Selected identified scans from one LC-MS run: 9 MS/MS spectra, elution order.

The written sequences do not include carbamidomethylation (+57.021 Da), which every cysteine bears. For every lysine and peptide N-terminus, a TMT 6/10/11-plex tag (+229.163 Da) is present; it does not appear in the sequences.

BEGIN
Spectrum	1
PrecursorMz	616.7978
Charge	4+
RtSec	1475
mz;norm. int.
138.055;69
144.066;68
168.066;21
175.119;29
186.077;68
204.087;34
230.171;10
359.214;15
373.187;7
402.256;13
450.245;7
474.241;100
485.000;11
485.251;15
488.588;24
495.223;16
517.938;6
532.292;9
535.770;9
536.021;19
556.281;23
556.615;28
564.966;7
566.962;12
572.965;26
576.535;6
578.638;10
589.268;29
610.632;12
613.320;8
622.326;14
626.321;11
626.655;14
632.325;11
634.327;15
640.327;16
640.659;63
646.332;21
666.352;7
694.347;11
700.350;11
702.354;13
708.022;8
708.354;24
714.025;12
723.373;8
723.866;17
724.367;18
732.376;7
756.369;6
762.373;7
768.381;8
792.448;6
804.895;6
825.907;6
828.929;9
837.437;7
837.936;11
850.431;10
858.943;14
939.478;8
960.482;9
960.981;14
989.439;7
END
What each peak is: 175.119 y1; 359.214 b1; 474.241 b2; 589.268 b3; 373.187 b4^2+; 989.439 b6; 495.223 b6^2+; 622.326 y10-NH3^2+; 138.055 HexNAc fragment oxonium; 144.066 HexNAc fragment oxonium; 168.066 HexNAc-2H2O oxonium; 186.077 HexNAc-H2O oxonium; 204.087 HexNAc oxonium; 485.000 Y1^4+; 578.638 Y0^3+; 646.332 Y1^3+; 230.171 whole tag; 485.251 Y1^4+ 13C
Possible identities:
1. EDDREDRTLTVR and O-linked sugar of composition HexNAc2Hex2 (+730.264 Da), position not fixed by the fragments 0.90

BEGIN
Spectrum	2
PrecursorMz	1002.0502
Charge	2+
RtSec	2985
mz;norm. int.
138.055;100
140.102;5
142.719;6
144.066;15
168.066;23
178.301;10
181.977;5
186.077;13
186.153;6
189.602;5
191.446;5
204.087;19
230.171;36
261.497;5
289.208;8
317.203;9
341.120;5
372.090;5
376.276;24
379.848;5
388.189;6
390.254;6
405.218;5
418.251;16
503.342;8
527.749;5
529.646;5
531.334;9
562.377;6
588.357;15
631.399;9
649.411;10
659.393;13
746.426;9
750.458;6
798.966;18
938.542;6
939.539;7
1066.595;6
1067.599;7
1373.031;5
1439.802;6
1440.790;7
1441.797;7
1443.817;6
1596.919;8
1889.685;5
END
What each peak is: 376.276 y1; 562.377 y3; 649.411 y4; 750.458 y5; 938.542 y7; 1066.595 y9; 317.203 b1; 418.251 b2; 531.334 b3; 588.357 b4; 659.393 b5; 746.426 b6; 631.399 y4-H2O; 289.208 a1; 390.254 a2; 503.342 a3; 138.055 HexNAc fragment oxonium; 144.066 HexNAc fragment oxonium; 168.066 HexNAc-2H2O oxonium; 186.077 HexNAc-H2O oxonium; 204.087 HexNAc oxonium; 798.966 Y0^2+; 1596.919 Y0; 230.171 whole tag; 1067.599 y9 13C
Possible identities:
1. STLGASTTSSVK plus O-linked sugar of composition HexNAc2 (+406.159 Da), site not determined 0.90

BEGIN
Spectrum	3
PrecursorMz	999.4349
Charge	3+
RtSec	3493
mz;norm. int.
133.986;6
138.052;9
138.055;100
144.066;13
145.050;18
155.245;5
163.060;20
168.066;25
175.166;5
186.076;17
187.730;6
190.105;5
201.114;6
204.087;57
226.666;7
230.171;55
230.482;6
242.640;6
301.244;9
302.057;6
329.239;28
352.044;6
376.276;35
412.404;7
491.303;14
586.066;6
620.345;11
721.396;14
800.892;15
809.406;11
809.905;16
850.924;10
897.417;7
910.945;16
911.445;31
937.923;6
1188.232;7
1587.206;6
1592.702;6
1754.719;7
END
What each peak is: 376.276 y1; 491.303 y2; 620.345 y3; 721.396 y4; 329.239 b1; 897.417 b5; 301.244 a1; 138.055 HexNAc fragment oxonium; 144.066 HexNAc fragment oxonium; 168.066 HexNAc-2H2O oxonium; 186.076 HexNAc-H2O oxonium; 204.087 HexNAc oxonium; 809.406 Y0^2+; 910.945 Y1^2+; 230.171 whole tag; 809.905 Y0^2+ 13C; 911.445 Y1^2+ 13C
Possible identities:
1. VYCN[Glycan:HexNAc2Hex6]MTEDK 0.90
Formula: C115[13C]8H200N16[15N]2O62S2
From protein: Contactin-associated protein-like 2 (Cntnap2, Q9CPW0)

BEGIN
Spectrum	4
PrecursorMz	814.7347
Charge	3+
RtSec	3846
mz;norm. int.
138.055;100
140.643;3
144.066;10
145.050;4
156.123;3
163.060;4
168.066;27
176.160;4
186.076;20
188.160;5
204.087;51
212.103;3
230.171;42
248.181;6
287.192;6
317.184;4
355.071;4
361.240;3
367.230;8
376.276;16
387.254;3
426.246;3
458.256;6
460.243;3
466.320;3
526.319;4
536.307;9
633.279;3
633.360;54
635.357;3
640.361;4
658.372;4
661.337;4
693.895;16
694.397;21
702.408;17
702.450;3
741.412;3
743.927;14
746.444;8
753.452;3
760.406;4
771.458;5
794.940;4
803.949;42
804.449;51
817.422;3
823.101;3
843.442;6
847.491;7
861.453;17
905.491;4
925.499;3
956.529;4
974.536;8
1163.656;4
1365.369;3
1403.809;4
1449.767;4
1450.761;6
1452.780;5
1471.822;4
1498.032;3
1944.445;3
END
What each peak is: 376.276 y1; 536.307 y2; 633.360 y3; 317.184 y3^2+; 746.444 y4; 847.491 y5; 287.192 b1; 458.256 b3; 658.372 b5; 771.458 b6; 640.361 b5-H2O; 753.452 b6-H2O; 138.055 HexNAc fragment oxonium; 144.066 HexNAc fragment oxonium; 168.066 HexNAc-2H2O oxonium; 186.076 HexNAc-H2O oxonium; 204.087 HexNAc oxonium; 702.408 Y0^2+; 803.949 Y1^2+; 905.491 Y2^2+; 1403.809 Y0; 230.171 whole tag; 804.449 Y1^2+ 13C
Possible identities:
1. GGNVTLPCK, glycosylated (about 1038 Da of glycan, composition uncertain) 0.90

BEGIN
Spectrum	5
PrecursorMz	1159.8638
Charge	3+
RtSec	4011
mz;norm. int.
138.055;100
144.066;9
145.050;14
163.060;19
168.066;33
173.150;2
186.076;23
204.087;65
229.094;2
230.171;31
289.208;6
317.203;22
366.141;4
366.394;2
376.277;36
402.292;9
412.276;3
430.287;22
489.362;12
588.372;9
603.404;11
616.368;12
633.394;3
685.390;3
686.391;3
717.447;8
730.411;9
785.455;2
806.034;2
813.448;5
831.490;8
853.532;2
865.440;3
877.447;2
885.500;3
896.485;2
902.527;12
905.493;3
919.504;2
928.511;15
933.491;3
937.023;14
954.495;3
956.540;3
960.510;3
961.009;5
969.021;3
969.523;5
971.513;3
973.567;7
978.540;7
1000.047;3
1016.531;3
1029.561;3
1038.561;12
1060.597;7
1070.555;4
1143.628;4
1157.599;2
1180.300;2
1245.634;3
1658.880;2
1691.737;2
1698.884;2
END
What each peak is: 376.277 y1; 489.362 y2; 603.404 y3; 717.447 y4; 831.490 y5; 902.527 y6; 973.567 y7; 1060.597 y8; 317.203 b1; 430.287 b2; 616.368 b3; 730.411 b4; 877.447 b5; 885.500 y6-NH3; 956.540 y7-NH3; 1143.628 y9-CH4SO; 412.276 b2-H2O; 813.448 b5-CH4SO; 971.513 b7-CH4SO; 289.208 a1; 402.292 a2; 588.372 a3; 138.055 HexNAc fragment oxonium; 144.066 HexNAc fragment oxonium; 168.066 HexNAc-2H2O oxonium; 186.076 HexNAc-H2O oxonium; 204.087 HexNAc oxonium; 366.141 HexHexNAc oxonium; 969.021 Y0^2+; 1070.555 Y1^2+; 229.094 int(NN); 230.171 whole tag; 969.523 Y0^2+ 13C
Possible identities:
1. SLWN[Glycan:HexNAc2Hex7]M[Oxidation]SAANNNIK 0.90
Formula: C136[13C]8H235N23[15N]2O70S
From protein: Oligodendrocyte-myelin glycoprotein (Omg, Q63912)

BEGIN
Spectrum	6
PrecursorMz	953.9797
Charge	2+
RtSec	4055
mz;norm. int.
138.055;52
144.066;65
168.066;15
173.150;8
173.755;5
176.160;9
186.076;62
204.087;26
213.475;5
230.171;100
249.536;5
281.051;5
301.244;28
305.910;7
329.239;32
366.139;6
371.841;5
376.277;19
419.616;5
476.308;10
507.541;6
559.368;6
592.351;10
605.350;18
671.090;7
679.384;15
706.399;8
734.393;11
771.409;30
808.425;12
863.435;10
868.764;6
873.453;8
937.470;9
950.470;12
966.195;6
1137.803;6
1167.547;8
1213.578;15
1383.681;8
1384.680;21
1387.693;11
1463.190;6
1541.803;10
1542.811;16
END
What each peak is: 376.277 y1; 592.351 y3; 679.384 y4; 808.425 y5; 937.470 y6; 1213.578 y8; 329.239 b1; 476.308 b2; 605.350 b3; 734.393 b4; 863.435 b5; 950.470 b6; 301.244 a1; 706.399 a4; 138.055 HexNAc fragment oxonium; 144.066 HexNAc fragment oxonium; 168.066 HexNAc-2H2O oxonium; 186.076 HexNAc-H2O oxonium; 204.087 HexNAc oxonium; 366.139 HexHexNAc oxonium; 771.409 Y0^2+; 1541.803 Y0; 230.171 whole tag; 1542.811 Y0 13C
Possible identities:
1. VFEEESSEK with O-linked sugar of composition HexNAc1Hex1 (+365.132 Da) (unlocalised) 0.90

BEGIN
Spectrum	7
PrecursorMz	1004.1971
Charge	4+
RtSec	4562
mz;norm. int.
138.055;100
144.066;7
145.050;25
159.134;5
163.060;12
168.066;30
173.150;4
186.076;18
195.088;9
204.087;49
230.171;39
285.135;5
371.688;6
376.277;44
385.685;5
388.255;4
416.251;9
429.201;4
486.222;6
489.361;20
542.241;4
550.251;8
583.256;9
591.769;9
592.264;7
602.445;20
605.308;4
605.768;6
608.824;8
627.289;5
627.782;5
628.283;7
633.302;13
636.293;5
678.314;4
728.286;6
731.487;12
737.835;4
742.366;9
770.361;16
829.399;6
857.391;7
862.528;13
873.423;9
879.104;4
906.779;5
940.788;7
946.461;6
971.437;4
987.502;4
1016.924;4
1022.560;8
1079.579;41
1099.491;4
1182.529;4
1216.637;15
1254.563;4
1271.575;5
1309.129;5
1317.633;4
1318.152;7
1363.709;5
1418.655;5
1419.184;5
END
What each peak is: 376.277 y1; 489.361 y2; 602.445 y3; 731.487 y4; 862.528 y5; 1022.560 y6; 1079.579 y7; 1216.637 y8; 608.824 y8^2+; 1363.709 y9; 416.251 b1; 633.302 b3; 770.361 b4; 385.685 b4^2+; 857.391 b5; 429.201 b5^2+; 971.437 b6; 486.222 b6^2+; 1099.491 b7; 550.251 b7^2+; 1271.575 b9; 636.293 b9^2+; 1418.655 b10; 1016.924 b15^2+; 1182.529 b8-H2O; 591.769 b8-H2O^2+; 592.264 b8-NH3^2+; 1254.563 b9-NH3; 627.289 b9-H2O^2+; 627.782 b9-NH3^2+; 388.255 a1; 605.308 a3; 742.366 a4; 829.399 a5; 138.055 HexNAc fragment oxonium; 144.066 HexNAc fragment oxonium; 168.066 HexNAc-2H2O oxonium; 186.076 HexNAc-H2O oxonium; 204.087 HexNAc oxonium; 946.461 Y1^3+; 1317.633 Y0^2+; 1419.184 Y1^2+; 195.088 int(HG); 285.135 int(FH); 230.171 whole tag; 628.283 b9-NH3^2+ 13C
Possible identities:
1. WGCHSN[Glycan:HexNAc2Hex6]QTAFHGCMELLK as its M+1 isotope 0.90
Formula: C161[13C]8H264N32[15N]2O71S3
From protein: Contactin-associated protein 1 (Cntnap1, O54991)

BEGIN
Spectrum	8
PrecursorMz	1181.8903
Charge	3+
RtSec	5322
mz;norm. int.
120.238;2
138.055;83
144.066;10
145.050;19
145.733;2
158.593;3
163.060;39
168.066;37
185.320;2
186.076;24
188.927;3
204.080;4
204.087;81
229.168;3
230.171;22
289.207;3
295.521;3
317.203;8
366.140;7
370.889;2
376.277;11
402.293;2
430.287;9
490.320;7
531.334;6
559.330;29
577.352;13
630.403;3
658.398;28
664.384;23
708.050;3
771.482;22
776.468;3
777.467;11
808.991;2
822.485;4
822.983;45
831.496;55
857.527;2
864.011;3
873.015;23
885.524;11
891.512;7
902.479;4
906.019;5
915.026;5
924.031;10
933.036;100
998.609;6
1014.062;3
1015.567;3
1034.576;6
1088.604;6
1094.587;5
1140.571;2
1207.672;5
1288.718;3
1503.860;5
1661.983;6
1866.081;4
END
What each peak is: 376.277 y1; 490.320 y2; 577.352 y3; 664.384 y4; 777.467 y5; 891.512 y6; 317.203 b1; 430.287 b2; 559.330 b3; 658.398 b4; 771.482 b5; 885.524 b6; 998.609 b7; 289.207 a1; 402.293 a2; 531.334 a3; 630.403 a4; 857.527 a6; 138.055 HexNAc fragment oxonium; 144.066 HexNAc fragment oxonium; 168.066 HexNAc-2H2O oxonium; 186.076 HexNAc-H2O oxonium; 204.087 HexNAc oxonium; 366.140 HexHexNAc oxonium; 831.496 Y0^2+; 933.036 Y1^2+; 1034.576 Y2^2+; 1661.983 Y0; 230.171 whole tag
Possible identities:
1. SLEVLNLSSNK carrying about 1882 Da of N-glycan of unsettled composition 0.90

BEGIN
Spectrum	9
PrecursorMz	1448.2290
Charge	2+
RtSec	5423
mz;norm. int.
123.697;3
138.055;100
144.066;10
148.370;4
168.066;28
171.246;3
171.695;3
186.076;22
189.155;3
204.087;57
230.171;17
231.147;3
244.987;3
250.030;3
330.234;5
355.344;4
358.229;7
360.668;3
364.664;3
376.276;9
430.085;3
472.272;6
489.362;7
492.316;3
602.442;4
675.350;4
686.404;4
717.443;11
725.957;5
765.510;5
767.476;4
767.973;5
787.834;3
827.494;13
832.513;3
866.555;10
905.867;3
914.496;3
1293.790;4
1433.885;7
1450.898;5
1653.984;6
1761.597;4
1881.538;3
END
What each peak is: 376.276 y1; 489.362 y2; 602.442 y3; 765.510 y4; 866.555 y5; 358.229 b1; 472.272 b2; 686.404 b4; 330.234 a1; 138.055 HexNAc fragment oxonium; 144.066 HexNAc fragment oxonium; 168.066 HexNAc-2H2O oxonium; 186.076 HexNAc-H2O oxonium; 204.087 HexNAc oxonium; 725.957 Y0^2+; 827.494 Y1^2+; 1450.898 Y0; 1653.984 Y1; 230.171 whole tag
Possible identities:
1. QNITYLLK plus an N-glycan near 1445 Da; its composition is open 0.90

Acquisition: Taxon: Mus musculus. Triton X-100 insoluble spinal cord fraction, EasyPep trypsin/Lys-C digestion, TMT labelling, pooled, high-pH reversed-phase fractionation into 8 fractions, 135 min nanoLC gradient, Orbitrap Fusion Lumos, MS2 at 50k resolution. Sample conditions: material: spinal cord, Triton X-100 insoluble fraction; extract: 0.5% Triton X-100 insoluble fraction. Proteolytic enzyme: trypsin. The mass spectrometer used for acquisition was Orbitrap Fusion Lumos.